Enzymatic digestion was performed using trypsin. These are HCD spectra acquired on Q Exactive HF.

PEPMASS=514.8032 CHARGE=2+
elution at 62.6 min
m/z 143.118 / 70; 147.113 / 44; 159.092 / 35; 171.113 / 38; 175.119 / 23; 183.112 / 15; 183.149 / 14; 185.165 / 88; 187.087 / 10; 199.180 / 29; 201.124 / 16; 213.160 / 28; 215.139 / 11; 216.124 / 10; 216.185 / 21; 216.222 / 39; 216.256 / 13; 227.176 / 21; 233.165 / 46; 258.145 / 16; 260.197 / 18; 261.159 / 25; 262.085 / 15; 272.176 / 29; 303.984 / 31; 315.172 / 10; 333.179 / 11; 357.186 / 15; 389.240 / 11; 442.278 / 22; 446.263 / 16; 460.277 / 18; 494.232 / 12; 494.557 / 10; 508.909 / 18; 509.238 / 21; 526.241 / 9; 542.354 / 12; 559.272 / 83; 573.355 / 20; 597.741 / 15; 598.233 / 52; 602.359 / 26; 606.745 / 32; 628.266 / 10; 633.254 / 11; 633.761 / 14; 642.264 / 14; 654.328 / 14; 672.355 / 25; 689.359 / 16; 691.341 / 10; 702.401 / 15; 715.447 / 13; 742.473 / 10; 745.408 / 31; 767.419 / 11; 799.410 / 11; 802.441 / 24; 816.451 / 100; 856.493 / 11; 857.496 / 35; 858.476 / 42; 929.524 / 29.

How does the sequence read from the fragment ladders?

Taking the precursor at m/z 514.8032 with its charge of 2+, we get a neutral mass of 1027.592 Da.

The y series goes from the C-terminus, and its starting value is water plus a proton (19.018):
y1 147.113: +128.095 = K
y2 260.197: +113.084 = L/I
y3 389.240: +129.043 = E
y4 460.277: +71.037 = A
y5 573.355: +113.078 = L/I
y6 702.401: +129.046 = E
y7 816.451: +114.050 = N
y8 929.524: +113.073 = L/I
From the last y ion to the intact peptide (MH+): 99.08 = V

Result: VLNELAELK, 1027.591 Da (calculated). The steps do not tell L from I, so the letters chosen there are not shown by the ladders.

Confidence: 0.99
Assignments: 147.113 -> y1, 185.165 -> a2, 213.160 -> b2, 260.197 -> y2, 389.240 -> y3, 460.277 -> y4, 573.355 -> y5, 702.401 -> y6, 799.410 -> y7-NH3, 816.451 -> y7, 929.524 -> y8